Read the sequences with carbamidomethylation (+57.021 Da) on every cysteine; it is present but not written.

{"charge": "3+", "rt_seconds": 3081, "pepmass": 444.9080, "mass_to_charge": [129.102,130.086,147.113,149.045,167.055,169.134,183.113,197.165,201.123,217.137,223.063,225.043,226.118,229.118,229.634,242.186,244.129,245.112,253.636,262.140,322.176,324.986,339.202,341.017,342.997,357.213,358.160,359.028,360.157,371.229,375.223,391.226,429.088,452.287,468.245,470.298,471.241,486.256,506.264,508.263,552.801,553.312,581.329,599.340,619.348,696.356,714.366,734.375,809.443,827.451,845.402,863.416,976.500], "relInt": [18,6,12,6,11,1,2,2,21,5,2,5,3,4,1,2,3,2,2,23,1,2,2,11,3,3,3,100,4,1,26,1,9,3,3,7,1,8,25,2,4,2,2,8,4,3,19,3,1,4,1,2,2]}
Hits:
1. DIKLEN[+0.9840]LMLDK (prob. 50%)
2. DLKLEN[+0.9840]LMLDK (prob. 50%)
These differ only by I and L, which have the same mass.
Labelled peaks for the leading candidate:
y1-H2O+ 129.102
y1-NH3+ 130.086
y1+ 147.113
a2+ 201.123
b2+ 229.118
internal IK 242.186
y2-H2O+ 244.129
y2-NH3+ 245.112
y4++ 253.636
y2+ 262.140
b3-H2O+ 339.202
b3+ 357.213
internal LEN[+0.9840] 358.160
internal N[+0.9840]LM 360.157
internal KLE 371.229
y3+ 375.223
b4-H2O+ 452.287
b4+ 470.298
b8-NH3++ 471.241
internal KLEN[+0.9840] 486.256
y4+ 506.264
y9++ 552.801
b5-H2O+ 581.329
b5+ 599.340
y5+ 619.348
b6-H2O+ 696.356
b6+ 714.366
y6+ 734.375
b7-H2O+ 809.443
b7+ 827.451
y7-H2O+ 845.402
y7+ 863.416
y8+ 976.500

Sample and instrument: Sample organism: Homo sapiens. Enzyme: trypsin. Fragment ions were generated by HCD.